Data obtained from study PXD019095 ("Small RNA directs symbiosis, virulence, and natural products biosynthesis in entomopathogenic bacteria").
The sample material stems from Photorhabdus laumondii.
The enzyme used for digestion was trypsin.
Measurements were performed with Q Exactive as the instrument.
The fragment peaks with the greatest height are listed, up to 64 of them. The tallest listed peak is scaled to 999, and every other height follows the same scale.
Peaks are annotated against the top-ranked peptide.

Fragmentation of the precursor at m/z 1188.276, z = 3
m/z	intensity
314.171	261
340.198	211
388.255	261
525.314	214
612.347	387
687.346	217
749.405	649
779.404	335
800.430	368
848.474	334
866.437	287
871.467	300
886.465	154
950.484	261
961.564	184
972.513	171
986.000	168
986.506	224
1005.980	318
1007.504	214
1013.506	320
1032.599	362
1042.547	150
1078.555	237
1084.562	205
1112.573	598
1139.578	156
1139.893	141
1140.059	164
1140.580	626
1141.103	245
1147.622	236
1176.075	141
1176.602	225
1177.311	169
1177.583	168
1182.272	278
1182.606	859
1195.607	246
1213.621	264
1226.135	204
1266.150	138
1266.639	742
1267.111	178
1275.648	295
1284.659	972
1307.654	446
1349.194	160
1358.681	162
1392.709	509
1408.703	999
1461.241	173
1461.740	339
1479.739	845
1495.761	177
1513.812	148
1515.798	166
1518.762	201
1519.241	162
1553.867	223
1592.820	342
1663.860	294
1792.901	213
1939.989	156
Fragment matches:
  1408.70 y13
  1284.66 b12
  1182.61 precursor-NH3+++
  1479.74 y14
  1266.64 b12-H2O
  749.41 y7
  1112.57 b10
  1392.71 y26++
  1307.65 y12
  612.35 y6
  1032.60 y10
  1592.82 y15
  1461.74 y14-H2O
  779.40 b7
  848.47 y8
  1013.51 b9
  1663.86 y16
  866.44 b8
  1182.27 precursor-H2O+++
  1213.62 b11
  388.26 y4
  950.48 b17++
  314.17 b3
  1195.61 b11-H2O
  1147.62 y11
  986.51 b18++ iso1
  687.35 int. PNKFEA
  525.31 y5
  1792.90 y17
  340.20 int. PNK
  1226.14 y23++
  961.56 y9
  1495.76 b14
  1461.24 y27++
  986.00 b18++
  1349.19 y25++
  1042.55 b19++
ID: LAELTNHSFVTAPNKFEALATC[Carbamidomethyl]DALVHSHGALK
Reliability: 0.99
PTMs: carbamidomethylation on C22
Calculated monoisotopic mass: 3561.8038 Da
Intensity explained: 70%
From protein: Fumarate hydratase class II (fumC, Q7N4H8)
Location: 250-282
Order taken from the database: L1-E3, L4-N6, P13-N14, K15-F16, G30-K33